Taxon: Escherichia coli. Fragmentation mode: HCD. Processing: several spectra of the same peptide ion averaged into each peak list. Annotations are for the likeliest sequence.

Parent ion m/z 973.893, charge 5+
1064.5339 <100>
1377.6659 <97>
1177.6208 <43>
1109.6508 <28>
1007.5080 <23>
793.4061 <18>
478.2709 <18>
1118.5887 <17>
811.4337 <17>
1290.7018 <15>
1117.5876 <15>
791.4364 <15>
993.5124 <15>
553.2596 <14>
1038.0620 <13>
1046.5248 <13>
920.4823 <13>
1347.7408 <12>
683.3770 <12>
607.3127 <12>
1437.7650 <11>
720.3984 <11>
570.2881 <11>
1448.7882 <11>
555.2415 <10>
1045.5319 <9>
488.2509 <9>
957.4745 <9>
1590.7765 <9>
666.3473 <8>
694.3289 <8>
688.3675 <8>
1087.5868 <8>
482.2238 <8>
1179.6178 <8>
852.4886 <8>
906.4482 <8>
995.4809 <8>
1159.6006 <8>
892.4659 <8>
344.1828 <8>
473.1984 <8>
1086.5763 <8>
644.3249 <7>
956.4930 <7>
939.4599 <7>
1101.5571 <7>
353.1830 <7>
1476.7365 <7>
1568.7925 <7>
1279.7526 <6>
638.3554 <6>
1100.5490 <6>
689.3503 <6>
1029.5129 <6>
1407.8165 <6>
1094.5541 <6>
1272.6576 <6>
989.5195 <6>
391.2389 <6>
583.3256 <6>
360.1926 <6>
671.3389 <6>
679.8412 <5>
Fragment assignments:
391.2389 → y3
478.2709 → y4
607.3127 → y5
720.3984 → y6
791.4364 → y7
920.4823 → y8
1007.5080 → y9
1064.5339 → y10
1177.6208 → y11
1290.7018 → y12
1437.7650 → y13
1568.7925 → y14
570.2881 → b5
683.3770 → b6
811.4337 → b7
1045.5319 → b9
956.4930 → b17++
1046.5248 → y10-H2O
353.1830 → b3-NH3
482.2238 → b4-NH3
553.2596 → b5-NH3
666.3473 → b6-NH3
957.4745 → b8-NH3
473.1984 → internal QTQD
Plausible peptides:
1) QIQEALQYANQAQVTKPQIQQTQDVTQDTMFLLGSEALESMIK - good
Formula: C210H342N56O72S2; Calculated monoisotopic mass: 4864.4263 Da; Bonds covered: 17 of 42